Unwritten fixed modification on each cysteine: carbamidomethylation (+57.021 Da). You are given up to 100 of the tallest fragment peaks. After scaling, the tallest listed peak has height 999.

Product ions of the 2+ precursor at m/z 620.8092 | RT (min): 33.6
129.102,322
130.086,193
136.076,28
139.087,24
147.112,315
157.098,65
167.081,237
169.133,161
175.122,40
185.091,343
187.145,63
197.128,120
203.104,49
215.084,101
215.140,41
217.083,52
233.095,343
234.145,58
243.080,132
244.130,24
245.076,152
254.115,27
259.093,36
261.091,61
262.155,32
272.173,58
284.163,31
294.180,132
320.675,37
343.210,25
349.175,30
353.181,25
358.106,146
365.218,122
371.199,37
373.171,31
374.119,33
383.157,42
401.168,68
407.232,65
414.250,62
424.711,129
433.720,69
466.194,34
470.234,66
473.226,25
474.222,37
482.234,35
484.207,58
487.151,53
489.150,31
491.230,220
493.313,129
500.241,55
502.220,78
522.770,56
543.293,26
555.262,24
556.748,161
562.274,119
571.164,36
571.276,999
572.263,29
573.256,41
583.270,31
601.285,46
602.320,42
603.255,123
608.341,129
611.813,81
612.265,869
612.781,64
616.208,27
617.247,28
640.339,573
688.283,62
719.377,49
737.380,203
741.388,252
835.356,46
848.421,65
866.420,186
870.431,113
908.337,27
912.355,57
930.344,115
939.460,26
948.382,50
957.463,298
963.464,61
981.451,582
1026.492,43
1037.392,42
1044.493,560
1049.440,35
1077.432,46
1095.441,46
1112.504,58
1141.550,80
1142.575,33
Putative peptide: VPSSETPEAAPR
Match confidence: almost certain, 99%
Not ruled out: none in contention
Mods: none; Molecular formula: C52H85N15O20; Calculated monoisotopic mass: 1239.6095 Da; Error: -4.6 ppm; Matched intensity: 35%; Neutral mass: 1239.604 Da
Peaks accounted for: 169.133 is a2 | 175.122 is y1 | 197.128 is b2 | 272.173 is y2 | 284.163 is b3 | 320.675 is y6^2+ | 343.210 is y3 | 353.181 is b4-H2O | 371.199 is b4 | 401.168 is internal PSSE | 414.250 is y4 | 470.234 is y9-H2O^2+ | 500.241 is b5 | 543.293 is y5 | 562.274 is y11-H2O^2+ | 571.276 is y11^2+ | 583.270 is b6-H2O | 601.285 is b6 | 611.813 is precursor-H2O^2+ | 640.339 is y6 | 741.388 is y7 | 870.431 is y8 | 939.460 is y9-H2O | 957.463 is y9 | 1026.492 is y10-H2O | 1044.493 is y10 | 1141.550 is y11
Probable second peptide in the scan: EMDEEDKAFK/2 at m/z 621.27, with 147.112 is y1 | 261.091 is b2 | 294.180 is y2 | 365.218 is y3 | 493.313 is y4 | 608.341 is y5 | 737.380 is y6 | 981.451 is y8

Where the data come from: Sample from Cricetulus griseus. Recorded for this sample: strain: CHO-K1 (monoclonal antibody producing); material: cells; medium: SFM-II; treatment: temperature shift to 31 °C. Enzyme used for proteolysis: trypsin. Fragmentation was carried out by HCD, with Orbitrap Eclipse as the instrument.